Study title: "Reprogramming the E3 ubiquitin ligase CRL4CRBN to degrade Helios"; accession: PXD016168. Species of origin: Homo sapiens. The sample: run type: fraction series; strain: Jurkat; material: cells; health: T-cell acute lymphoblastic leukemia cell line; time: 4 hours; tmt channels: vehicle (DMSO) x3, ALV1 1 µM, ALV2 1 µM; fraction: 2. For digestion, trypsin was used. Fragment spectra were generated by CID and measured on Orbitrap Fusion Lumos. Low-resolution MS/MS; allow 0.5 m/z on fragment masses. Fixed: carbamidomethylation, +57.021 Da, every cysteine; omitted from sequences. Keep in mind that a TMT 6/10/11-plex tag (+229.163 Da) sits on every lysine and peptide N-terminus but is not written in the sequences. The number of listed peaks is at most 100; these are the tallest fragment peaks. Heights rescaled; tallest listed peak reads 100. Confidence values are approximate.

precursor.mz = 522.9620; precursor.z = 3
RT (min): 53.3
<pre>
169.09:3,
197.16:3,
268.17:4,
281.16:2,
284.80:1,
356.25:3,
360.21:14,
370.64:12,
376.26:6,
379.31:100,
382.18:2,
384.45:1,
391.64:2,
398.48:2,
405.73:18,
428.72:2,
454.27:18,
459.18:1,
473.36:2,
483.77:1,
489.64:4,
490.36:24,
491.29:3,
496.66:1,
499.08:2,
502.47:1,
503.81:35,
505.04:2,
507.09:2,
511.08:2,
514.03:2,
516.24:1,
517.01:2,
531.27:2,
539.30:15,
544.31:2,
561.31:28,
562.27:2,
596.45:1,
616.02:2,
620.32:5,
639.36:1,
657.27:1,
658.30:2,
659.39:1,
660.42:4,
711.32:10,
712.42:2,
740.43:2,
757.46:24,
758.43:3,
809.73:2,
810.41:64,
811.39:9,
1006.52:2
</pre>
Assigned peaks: 376.26 y1, 490.36 y2, 561.31 y3, 281.16 y3++, 660.42 y4, 757.46 y5, 379.31 y5++, 711.32 b4, 810.41 b5, 405.73 b5++, 454.27 b6++, 1006.52 b7, 503.81 b7++, 539.30 b8++, 370.64 y5-NH3++ or y5-H2O++, 517.01 prec-H2O+++, 491.29 y2 isotope, 562.27 y3 isotope, 712.42 b4 isotope, 758.43 y5 isotope, 811.39 b5 isotope
Best match: TYGCVPVANK
Est. probability: 99%
Mods: only the fixed ones | Calculated monoisotopic mass: 1565.8641 Da | Mass error: +0.0 ppm | Matched intensity: 82% | Cleavages seen: 6 of 9 | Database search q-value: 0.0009 | From protein: Sperm-associated antigen 7 (SPAG7, O75391) | Position in protein: 188-197 | Observed mass: 1565.864 Da | Order not fixed by the main ion series: T1-C4